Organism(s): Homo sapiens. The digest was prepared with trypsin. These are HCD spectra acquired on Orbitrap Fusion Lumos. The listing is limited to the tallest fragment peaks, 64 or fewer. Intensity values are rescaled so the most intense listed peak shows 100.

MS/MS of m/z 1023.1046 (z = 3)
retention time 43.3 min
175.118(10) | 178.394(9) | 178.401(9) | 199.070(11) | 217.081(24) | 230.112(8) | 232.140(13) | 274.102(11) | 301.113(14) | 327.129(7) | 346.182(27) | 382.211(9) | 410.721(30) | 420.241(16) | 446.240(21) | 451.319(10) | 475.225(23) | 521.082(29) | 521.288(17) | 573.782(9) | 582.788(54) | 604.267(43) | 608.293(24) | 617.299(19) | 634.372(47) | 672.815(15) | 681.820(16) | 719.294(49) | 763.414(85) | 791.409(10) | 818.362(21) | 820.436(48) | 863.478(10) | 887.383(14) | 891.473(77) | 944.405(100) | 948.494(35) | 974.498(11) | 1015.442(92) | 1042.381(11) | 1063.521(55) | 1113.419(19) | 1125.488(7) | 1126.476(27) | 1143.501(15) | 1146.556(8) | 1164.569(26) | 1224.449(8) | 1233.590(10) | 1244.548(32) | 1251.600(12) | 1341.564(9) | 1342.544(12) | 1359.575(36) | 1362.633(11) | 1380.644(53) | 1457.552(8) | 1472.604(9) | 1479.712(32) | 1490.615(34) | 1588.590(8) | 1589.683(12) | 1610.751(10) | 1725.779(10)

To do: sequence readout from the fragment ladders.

Neutral mass 3066.292 Da (precursor m/z 1023.1046, 3+).

y ions in order from the C-terminus, measured from water plus a proton (19.018):
y1 175.118: +156.100 = R
y2 232.140: +57.022 = G
y3 346.182: +114.042 = N
y4 475.225: +129.043 = E
y5 604.267: +129.042 = E
y6 719.294: +115.027 = D
y7 818.362: +99.068 = V
y ion 1042.381: +224.019 = a gap, left open
y ion 1113.419: +71.038 = A
y ion 1457.552: +344.133 = a gap, left open
y ion 1588.590: +131.038 = M
Delta mass, final y ion to intact peptide (MH+): 1478.71 = a gap, left open

b ladder (N-terminus first), start = proton (1.007):
b1 420.241: +419.234 = D with the terminal +304.21
b2 521.288: +101.047 = T
b3 634.372: +113.084 = L/I
b4 763.414: +129.042 = E
b5 820.436: +57.022 = G
b6 891.473: +71.037 = A
b7 948.494: +57.021 = G
b8 1063.521: +115.027 = D
b9 1164.569: +101.048 = T
b10 1251.600: +87.031 = S
b11 1380.644: +129.044 = E
b12 1479.712: +99.068 = V
b13 1610.751: +131.039 = M
b14 1725.779: +115.028 = D

b 1725.779 plus y 1113.419 differs from the neutral mass plus two protons by 229.11 = maybe Q + T; order not shown

Result: (tmtpro)-DTLEGAGDTSEVMD<gap 229.11>A<gap 224.019>VDEENGR, incomplete where a mass is shown. Leu and Ile weigh the same, so both are written L.

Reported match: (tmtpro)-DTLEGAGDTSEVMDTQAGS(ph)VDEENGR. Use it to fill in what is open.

229.11: TQ, 229.106 by calculation
224.019: GS(ph), 224.020 by calculation
Peptide mass: 3066.293 Da (calculated).

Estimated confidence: 99%
Peaks accounted for:
ion	m/z
y1	175.118
internal-DT-H2O	199.070
internal-DT	217.081
internal-TQ	230.112
y2	232.140
internal-GDT	274.102
internal-ENG	301.113
y3	346.182
b1	420.241
y4	475.225
b2	521.288
y5	604.267
b3	634.372
y6	719.294
b4	763.414
y7	818.362
b5	820.436
a6	863.478
y8-H3PO4	887.383
b6	891.473
y9-H3PO4	944.405
b7	948.494
y10-H3PO4	1015.442
y9	1042.381
b8	1063.521
y10	1113.419
y11-H3PO4	1143.501
b9-H2O	1146.556
b9	1164.569
y11-NH3	1224.449
b10-H2O	1233.590
y12-H3PO4	1244.548
b10	1251.600
y13-H3PO4	1359.575
b11-H2O	1362.633
b11	1380.644
y13	1457.552
b12	1479.712
y14-H3PO4	1490.615
y14	1588.590
y15-H3PO4	1589.683
b13	1610.751
b14	1725.779